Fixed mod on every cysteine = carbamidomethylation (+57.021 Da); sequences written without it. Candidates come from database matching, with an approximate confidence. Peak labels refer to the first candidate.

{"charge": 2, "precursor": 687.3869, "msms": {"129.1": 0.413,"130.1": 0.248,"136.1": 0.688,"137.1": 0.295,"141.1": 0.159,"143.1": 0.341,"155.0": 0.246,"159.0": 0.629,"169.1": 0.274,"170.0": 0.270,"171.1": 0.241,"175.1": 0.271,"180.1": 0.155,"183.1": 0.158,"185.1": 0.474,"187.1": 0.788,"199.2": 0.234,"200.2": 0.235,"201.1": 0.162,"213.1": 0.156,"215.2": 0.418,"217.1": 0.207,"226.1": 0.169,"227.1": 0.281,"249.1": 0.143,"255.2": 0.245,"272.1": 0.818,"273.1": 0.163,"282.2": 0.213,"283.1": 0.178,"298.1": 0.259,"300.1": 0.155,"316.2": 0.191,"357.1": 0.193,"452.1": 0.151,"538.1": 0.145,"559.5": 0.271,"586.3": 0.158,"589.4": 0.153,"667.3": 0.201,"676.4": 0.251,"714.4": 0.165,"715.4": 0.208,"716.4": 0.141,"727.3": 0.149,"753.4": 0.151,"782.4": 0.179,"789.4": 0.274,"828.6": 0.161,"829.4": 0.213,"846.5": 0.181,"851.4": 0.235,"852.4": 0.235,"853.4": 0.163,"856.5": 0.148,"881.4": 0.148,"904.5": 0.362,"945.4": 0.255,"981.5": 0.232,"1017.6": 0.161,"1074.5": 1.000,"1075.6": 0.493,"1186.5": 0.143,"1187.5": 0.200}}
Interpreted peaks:
- y1, 185.1
- y5, 589.4
- y6, 676.4
- y7, 789.4
- y8, 904.5
- y9, 1017.6
- y10, 1074.5
- y11, 1187.5
- b2, 300.1
- b3, 357.1
- b8-H2O, 881.4
- a2, 272.1
- y2 or b2-H2O, 282.2
- y10 M+1, 1075.6
Suggested sequence: WIGLDLSNGK(+8.01)PR(+10.01)
Estimated confidence: 0.99
Mods: a heavy SILAC label on K10 and a heavy SILAC label on R12
Formula: C49[13C]12H98N12[15N]6O17
Calculated monoisotopic mass: 1372.7582 Da
Share of listed intensity explained: 29%
Backbone bonds with an ion: 8 of 11
Source protein: T-complex protein 1 subunit alpha (TCP1, P17987)
Position in protein: 485-496
Organism: Homo sapiens

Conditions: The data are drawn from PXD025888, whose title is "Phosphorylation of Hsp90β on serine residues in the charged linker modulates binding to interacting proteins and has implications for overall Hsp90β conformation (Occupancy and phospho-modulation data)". The sample comes from Homo sapiens. The measurements were made on Orbitrap Fusion. Fragment masses are of low resolution, good to about 0.5 m/z.